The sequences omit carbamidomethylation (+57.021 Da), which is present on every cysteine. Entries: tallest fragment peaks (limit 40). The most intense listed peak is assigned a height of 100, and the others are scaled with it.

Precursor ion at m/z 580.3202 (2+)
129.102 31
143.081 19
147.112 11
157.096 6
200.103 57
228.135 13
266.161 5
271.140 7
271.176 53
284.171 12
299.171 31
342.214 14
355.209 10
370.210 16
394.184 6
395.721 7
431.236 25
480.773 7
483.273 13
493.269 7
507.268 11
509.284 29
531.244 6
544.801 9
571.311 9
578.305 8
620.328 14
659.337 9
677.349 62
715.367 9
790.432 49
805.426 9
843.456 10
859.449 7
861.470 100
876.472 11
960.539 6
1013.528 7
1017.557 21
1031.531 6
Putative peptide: AAGVALGHQAHK (confidence 0.99)
Modified residues: none | Calculated mass: 1158.6258 Da | Error: +0.0 ppm | Intensity explained: 92% | Backbone bonds with an ion: 11 of 11 | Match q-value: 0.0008 | Protein match: Glycine zipper domain-containing protein (RvY_10343-1, A0A1D1VCG1) | Peptide ends: one end was not made by the enzyme | Order taken from the database: none
Matched peaks:
861.470 y8
677.349 y6
200.103 b3
271.176 a4
790.432 y7
299.171 b4
129.102 y1-H2O
509.284 y10++
431.236 y8++
1017.557 y10
143.081 b2
370.210 b5
620.328 y5
342.214 a5
228.135 internal-AGV
483.273 y4
284.171 y2
507.268 b11++
876.472 b10
147.112 y1
355.209 y3
544.801 y11++
571.311 p-H2O++
805.426 b9
859.449 b10-NH3
395.721 y7++
480.773 y9++
1013.528 b11
157.096 internal-GV
960.539 y9
394.184 internal-GHQA
266.161 y2-H2O

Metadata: The study's record names Ramazzottius varieornatus and Hypsibius exemplaris. Recorded for this sample: material: storage cells; treatment: starved 48 h. Enzymatic digestion was performed using trypsin. MS2 spectra: HCD, acquired on Orbitrap Exploris 480.